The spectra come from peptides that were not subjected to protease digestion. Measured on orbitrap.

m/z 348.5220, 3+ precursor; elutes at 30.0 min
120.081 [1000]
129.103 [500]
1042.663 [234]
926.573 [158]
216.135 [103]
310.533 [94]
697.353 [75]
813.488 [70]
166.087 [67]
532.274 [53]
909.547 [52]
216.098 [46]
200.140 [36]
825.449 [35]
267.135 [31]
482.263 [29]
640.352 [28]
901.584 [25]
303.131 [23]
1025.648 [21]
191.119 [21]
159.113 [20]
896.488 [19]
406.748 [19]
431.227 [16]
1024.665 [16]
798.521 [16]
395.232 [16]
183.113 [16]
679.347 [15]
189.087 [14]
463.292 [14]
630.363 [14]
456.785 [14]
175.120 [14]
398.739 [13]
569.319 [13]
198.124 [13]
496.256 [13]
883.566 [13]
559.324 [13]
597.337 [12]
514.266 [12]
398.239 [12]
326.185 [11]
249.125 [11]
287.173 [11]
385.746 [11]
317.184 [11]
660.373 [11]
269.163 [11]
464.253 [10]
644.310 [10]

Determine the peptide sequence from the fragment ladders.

Precursor m/z = 348.5220, charge = 3+, neutral mass = 1042.544 Da.

From the C-terminus, the y series, with water plus one proton (19.018) as its origin:
y1 166.087: +147.069 = F
y2 267.135: +101.048 = T
y3 395.232: +128.097 = K
y4 482.263: +87.031 = S
y6 697.353: +215.090 = a gap that could be N + T, or Q + S
y7 825.449: +128.096 = K
y8 896.488: +71.039 = A
MH+ - last y ion: 147.06 = F

These singly charged ions give only part of the sequence: FAK(215.090 Da)SKTF.

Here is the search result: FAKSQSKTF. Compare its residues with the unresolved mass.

215.090 Da is SQ, whose residues add up to 215.091.
Whole peptide: calculated 1042.545 Da, measured 1042.544.

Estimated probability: 0.99
Ion assignments: imm(F) = 120.081, internal-KS = 216.135, y6 = 697.353, y1 = 166.087, internal-SQ = 216.098, internal-AK = 200.140, y7 = 825.449, y2 = 267.135, y4 = 482.263, internal-SQS = 303.131, a2 = 191.119, y8 = 896.488, b8-NH3++ = 431.227, y3 = 395.232, y6-H2O = 679.347, internal-KS-H2O = 198.124, y2-H2O = 249.125, internal-AKS = 287.173, internal-SKT = 317.184, internal-AKS-H2O = 269.163, y4-H2O = 464.253